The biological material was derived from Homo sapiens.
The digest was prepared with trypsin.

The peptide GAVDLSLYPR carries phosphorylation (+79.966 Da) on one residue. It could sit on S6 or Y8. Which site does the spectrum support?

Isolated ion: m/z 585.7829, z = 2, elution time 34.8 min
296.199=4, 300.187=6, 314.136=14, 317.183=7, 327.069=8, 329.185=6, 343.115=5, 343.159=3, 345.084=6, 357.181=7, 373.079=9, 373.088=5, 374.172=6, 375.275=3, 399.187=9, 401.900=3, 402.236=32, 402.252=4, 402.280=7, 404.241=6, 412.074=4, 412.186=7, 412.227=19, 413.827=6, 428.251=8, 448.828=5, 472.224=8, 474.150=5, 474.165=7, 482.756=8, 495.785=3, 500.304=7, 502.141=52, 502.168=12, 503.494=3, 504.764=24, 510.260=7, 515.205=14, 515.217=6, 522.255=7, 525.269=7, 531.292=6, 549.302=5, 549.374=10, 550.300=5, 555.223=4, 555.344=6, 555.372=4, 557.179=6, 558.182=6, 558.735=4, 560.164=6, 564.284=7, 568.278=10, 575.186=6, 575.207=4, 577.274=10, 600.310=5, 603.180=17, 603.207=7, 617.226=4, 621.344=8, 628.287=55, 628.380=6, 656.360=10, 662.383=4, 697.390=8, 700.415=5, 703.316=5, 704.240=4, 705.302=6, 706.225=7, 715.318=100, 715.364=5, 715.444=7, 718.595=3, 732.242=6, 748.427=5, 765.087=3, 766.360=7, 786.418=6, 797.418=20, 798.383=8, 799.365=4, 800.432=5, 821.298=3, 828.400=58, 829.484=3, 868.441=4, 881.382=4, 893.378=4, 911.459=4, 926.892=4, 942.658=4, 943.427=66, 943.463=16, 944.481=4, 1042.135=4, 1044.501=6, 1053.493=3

The peptide is GAVDLSLY[+79.9663]PR, with the modification on Y8. Judged by y3 at 515.205, y4 at 628.287 and b7 at 656.360, the fit is to Y8 and not to S6.

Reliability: 99%
Interpreted peaks: 343.16 is b4, 472.22 is y7 2+, 515.21 is y3, 525.27 is b6-H2O, 577.27 is p-NH3 2+, 628.29 is y4, 656.36 is b7, 715.32 is y5, 828.40 is y6, 881.38 is b8-H2O, 943.43 is y7